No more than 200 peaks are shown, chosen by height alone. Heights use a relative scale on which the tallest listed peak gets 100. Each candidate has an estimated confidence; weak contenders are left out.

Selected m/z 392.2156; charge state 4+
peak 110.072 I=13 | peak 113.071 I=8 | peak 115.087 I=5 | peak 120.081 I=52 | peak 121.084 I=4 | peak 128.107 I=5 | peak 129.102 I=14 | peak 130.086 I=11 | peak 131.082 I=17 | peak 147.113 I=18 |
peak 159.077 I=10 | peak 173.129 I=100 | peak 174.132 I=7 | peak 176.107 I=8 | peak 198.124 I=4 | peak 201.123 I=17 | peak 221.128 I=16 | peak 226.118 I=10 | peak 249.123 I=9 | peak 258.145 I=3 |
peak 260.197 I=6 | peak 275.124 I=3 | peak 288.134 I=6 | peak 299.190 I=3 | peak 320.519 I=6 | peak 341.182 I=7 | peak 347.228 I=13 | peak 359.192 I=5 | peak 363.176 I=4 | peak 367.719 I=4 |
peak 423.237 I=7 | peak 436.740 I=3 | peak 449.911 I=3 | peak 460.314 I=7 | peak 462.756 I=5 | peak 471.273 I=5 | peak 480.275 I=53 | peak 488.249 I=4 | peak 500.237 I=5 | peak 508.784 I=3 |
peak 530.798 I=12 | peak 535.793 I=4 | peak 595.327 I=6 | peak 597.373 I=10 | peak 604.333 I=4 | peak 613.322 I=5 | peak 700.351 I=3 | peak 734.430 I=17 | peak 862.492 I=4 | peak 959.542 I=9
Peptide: SLGTFTPQHHISLK
How sure: 99%
Other candidates: -
Elemental formula: C71H112N20O20
Theoretical neutral mass: 1564.8362 Da
Matched intensity: 91%
Bond coverage: 12 of 13
Source protein: Voltage-gated potassium channel subunit beta-1 (Kcnab1, P63143)
Organism: Mus musculus
Order not shown by the fragments: S1-L2
Peak labels:
- a2, 173.129
- y8^2, 480.275
- imm F, 120.081
- y1, 147.113
- int GT-28, 131.082
- b2, 201.123
- y6, 734.430
- int TF-28, 221.128
- y1-18, 129.102
- imm H, 110.072
- y3, 347.228
- y9^2, 530.798
- y1-17, 130.086
- int GT, 159.077
- int PQ, 226.118
- y5, 597.373
- int TF, 249.123
- y8, 959.542
- a2 isotope, 174.132
- b4-18, 341.182
- y7-17^2, 423.237
- y4, 460.314
- y2, 260.197
- y8^3, 320.519
- y10-18^2, 595.327
- b4, 359.192
- y8-18^2, 471.273
- int PQHH, 500.237
- int PQHHI, 613.322
- imm F isotope, 121.084
- int PQ-28, 198.124
- int PQH, 363.176
- y6^2, 367.719
- b5-18, 488.249
- y10^2, 604.333
- y7, 862.492
- b3, 258.145
- int HH, 275.124
- y5^2, 299.190
- int PQHHIS, 700.351

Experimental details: The analysed material came from Mus musculus. Experimental condition: material: brain. Digestion: trypsin. The instrument used was Q Exactive.